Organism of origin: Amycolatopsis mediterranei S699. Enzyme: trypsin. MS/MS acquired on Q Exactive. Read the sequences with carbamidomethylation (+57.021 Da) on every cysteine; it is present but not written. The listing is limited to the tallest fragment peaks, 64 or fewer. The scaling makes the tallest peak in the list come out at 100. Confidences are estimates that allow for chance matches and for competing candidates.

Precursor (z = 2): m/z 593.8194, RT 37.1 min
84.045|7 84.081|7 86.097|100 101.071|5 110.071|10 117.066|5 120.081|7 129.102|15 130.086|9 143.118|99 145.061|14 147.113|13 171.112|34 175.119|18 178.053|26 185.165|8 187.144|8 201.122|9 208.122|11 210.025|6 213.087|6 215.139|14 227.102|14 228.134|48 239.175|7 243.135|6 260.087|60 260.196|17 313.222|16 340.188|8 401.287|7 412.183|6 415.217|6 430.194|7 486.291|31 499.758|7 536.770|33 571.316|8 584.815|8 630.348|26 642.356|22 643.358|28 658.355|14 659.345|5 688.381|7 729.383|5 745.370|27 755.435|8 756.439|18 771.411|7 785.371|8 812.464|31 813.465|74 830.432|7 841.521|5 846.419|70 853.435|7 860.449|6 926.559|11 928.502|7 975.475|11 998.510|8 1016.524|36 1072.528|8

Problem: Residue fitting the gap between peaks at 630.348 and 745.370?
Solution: With a residue mass of 115.027, aspartate (D) matches the gap of 115.022.

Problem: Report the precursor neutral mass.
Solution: From (m/z − 1.00728) × 2 we get 1185.624 Da.

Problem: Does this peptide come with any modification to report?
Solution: No, none.

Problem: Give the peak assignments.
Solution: 147.113: y1 +K, 260.196: y2 +I, 486.291: y4 +PE, 630.348: y6 +GS, 745.370: y7 +D, 846.419: y8 +T, 1016.524: y10 +GL, 171.112: b2 +GI, 228.134: b3 +G, 129.102: y1-H2O, 130.086: y1-NH3, 998.510: y10-H2O, 499.758: y10-H2O(2+), 143.118: a2, 584.815: parent-H2O(2+), 117.066: GS-CO internal, 145.061: GS internal, 187.144: LT-CO internal, 215.139: LT internal, 227.102: PE internal, 243.135: EI internal, 260.087: DGS internal, 340.188: PEI internal, 84.045: immonium E-H2O, 84.081: immonium K-NH3, 86.097: immonium L/I

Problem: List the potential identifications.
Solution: GIGLTDGSPEIK (very strong)

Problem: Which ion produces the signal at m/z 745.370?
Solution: The peak at m/z 745.370 comes from y7, that is, the last 7 residues (DGSPEIK), charge 1+.

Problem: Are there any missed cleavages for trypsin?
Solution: It has none.

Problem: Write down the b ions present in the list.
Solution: b2 and b3.